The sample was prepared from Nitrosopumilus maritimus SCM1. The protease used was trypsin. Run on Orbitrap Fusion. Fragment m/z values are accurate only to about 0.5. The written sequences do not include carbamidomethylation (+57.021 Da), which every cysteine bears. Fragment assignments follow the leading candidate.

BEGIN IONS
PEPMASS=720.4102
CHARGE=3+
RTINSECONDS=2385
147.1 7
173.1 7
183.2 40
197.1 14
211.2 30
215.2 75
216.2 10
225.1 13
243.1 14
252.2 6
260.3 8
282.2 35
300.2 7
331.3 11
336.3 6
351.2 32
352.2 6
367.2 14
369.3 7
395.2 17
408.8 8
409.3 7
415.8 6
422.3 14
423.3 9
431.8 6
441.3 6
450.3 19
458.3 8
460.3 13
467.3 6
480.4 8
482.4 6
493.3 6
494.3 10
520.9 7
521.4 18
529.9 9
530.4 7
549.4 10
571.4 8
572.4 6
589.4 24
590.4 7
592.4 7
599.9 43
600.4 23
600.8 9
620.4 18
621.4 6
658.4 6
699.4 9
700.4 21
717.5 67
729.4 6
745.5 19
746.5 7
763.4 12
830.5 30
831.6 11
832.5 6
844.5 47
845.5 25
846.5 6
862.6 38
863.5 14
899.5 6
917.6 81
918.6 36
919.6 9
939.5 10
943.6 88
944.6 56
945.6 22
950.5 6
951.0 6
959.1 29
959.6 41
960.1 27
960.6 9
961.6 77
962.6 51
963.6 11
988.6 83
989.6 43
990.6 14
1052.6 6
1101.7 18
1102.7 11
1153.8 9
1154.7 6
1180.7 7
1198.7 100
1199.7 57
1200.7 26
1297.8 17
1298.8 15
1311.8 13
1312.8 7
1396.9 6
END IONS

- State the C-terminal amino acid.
  K, lysine.

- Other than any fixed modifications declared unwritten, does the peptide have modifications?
  None.

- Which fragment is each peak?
  147.1,y1
260.3,y2
331.3,y3
460.3,y4
589.4,y5
717.5,y6
830.5,y7
415.8,y7²⁺
917.6,y8
988.6,y9
1101.7,y10
1198.7,y11
599.9,y11²⁺
1297.8,y12
1396.9,y13
959.1,y18²⁺
243.1,b2
300.2,b3
763.4,b7
862.6,b8
431.8,b8²⁺
961.6,b9
529.9,b10²⁺
571.4,y5-H2O
700.4,y6-NH3
899.5,y8-H2O
225.1,b2-H2O
282.2,b3-H2O
395.2,b4-H2O
494.3,b5-H2O
745.5,b7-H2O
844.5,b8-H2O
943.6,b9-H2O
520.9,b10-H2O²⁺
1153.8,b11-H2O
1311.8,b13-H2O
215.2,a2
590.4,y5 M+1
831.6,y7 M+1
863.5,b8 M+1
918.6,y8 M+1
944.6,b9-H2O M+1
962.6,b9 M+1
989.6,y9 M+1
1102.7,y10 M+1
1154.7,b11-H2O M+1
1199.7,y11 M+1
1298.8,y12 M+1

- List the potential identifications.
  EIGLVNHVVPLASLQEEALK - 99%

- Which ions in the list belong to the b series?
  b2, b3, b7, b8, b9 and b10.